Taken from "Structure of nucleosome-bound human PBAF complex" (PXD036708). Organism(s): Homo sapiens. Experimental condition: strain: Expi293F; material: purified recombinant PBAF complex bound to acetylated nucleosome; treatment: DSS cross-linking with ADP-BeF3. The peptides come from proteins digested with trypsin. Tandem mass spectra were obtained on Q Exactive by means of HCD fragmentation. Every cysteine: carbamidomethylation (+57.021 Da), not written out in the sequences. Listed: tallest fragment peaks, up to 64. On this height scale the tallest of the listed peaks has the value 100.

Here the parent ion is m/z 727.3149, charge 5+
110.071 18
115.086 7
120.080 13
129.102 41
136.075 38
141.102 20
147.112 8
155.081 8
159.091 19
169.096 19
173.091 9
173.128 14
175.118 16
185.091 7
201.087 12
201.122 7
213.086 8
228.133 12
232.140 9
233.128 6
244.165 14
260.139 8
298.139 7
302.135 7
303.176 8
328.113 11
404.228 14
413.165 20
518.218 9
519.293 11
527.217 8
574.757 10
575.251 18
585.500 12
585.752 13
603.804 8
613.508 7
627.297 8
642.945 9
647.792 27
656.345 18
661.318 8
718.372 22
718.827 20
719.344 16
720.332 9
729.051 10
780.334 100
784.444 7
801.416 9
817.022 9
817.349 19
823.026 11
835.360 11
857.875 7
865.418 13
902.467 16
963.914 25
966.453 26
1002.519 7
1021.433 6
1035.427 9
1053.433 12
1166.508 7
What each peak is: 110.071 -> imm(H); 120.080 -> imm(F); 136.075 -> imm(Y); 141.102 -> int. PA-CO; 155.081 -> int. TA-H2O; 169.096 -> int. PA; 173.091 -> int. TA; 173.128 -> int. SI-CO; 175.118 -> y1; 185.091 -> int. DP-CO; 201.087 -> int. AE; 201.122 -> int. SI; 213.086 -> int. DP; 298.139 -> int. PAE; 328.113 -> int. DPD; 413.165 -> int. PAED; 518.218 -> b9-H2O^2; 519.293 -> y5; 527.217 -> b9^2; 574.757 -> b10-H2O^2; 575.251 -> b5; 603.804 -> y11^2; 642.945 -> y17^3; 647.792 -> b11^2; 656.345 -> y6; 661.318 -> y12^2; 718.827 -> y13^2; 720.332 -> int. PYMSIQ; 780.334 -> y21^3; 784.444 -> y7; 817.349 -> b7-H2O; 823.026 -> y22^3; 835.360 -> b7; 857.875 -> y15^2; 963.914 -> y17^2; 1002.519 -> y9; 1021.433 -> y18^2; 1035.427 -> b9-H2O; 1053.433 -> b9; 1166.508 -> b10
Peptide call: MEKGEPYMSIQPAEDPDDYDDGFSMKHTATAR (confidence 99%)
Chemical formula: C154H230N40O56S3
Explained intensity: 66%
Cleavages seen: 16 of 31
Protein: SWI/SNF-related matrix-associated actin-dependent regulator of chromatin subfamily E member 1 (SMARCE1, Q969G3)
Residues: 164-195
Order not shown by the fragments: M1-E5, P6-Y7, M8-S9, P12-E14, P16-D17, D18-Y19, G22-F23, S24-M25, T28-A31